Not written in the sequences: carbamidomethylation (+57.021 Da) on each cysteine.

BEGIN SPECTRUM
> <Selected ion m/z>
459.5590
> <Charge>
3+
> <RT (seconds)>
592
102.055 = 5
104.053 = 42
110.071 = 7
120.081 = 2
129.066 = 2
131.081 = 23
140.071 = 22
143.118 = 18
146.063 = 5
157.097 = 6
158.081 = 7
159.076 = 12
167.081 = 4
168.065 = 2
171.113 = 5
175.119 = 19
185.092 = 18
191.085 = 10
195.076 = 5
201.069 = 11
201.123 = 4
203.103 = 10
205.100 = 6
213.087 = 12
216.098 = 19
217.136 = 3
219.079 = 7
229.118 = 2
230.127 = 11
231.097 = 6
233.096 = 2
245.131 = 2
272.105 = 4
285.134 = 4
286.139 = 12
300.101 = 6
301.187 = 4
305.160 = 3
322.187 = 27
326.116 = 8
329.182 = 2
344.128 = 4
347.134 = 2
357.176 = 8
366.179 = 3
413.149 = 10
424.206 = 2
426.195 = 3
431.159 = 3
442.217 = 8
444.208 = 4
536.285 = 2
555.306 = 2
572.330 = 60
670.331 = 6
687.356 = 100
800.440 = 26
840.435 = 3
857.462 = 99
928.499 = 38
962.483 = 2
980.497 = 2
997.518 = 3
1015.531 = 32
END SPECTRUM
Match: ETMSAGLDIHFR
Probability correct: 99%
Chemical formula: C59H93N17O19S | Precursor error: -0.2 ppm | Bonds covered: 10 of 11 | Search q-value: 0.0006 | Observed mass: 1375.655 Da | Order not fixed by the main ion series: E1-T2
Peak assignments: {"102.055": "a1", "104.053": "M immonium", "110.071": "H immonium", "120.081": "F immonium", "129.066": "internal AG", "131.081": "internal SA-CO", "143.118": "internal GL-CO", "159.076": "internal SA", "171.113": "internal GL", "175.119": "y1", "191.085": "internal MS-CO", "201.069": "internal MS-H2O", "201.123": "internal LD-CO", "203.103": "a2", "205.100": "internal TM-CO", "213.087": "b2-H2O", "216.098": "internal SAG", "219.079": "internal MS", "229.118": "internal LD", "230.127": "y3^2+", "231.097": "b2", "233.096": "internal TM", "285.134": "internal HF", "286.139": "internal GLD", "305.160": "y2-NH3", "322.187": "y2", "329.182": "internal SAGL", "344.128": "b3-H2O", "357.176": "internal AGLD", "366.179": "internal DIH", "431.159": "b4-H2O", "442.217": "y3-NH3", "555.306": "y4-NH3", "572.330": "y4", "670.331": "y5-NH3", "687.356": "y5", "800.440": "y6", "840.435": "y7-NH3", "857.462": "y7", "928.499": "y8", "997.518": "y9-H2O", "1015.531": "y9"}

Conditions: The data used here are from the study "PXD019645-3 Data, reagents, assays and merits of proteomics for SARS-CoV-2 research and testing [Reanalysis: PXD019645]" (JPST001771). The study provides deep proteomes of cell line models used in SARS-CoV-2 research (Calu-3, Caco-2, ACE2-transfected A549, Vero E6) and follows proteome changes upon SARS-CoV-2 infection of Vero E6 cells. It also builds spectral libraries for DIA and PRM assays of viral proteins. Sample conditions: material: cells. Proteins were proteolysed with trypsin. Note that the instrument was Orbitrap Fusion Lumos.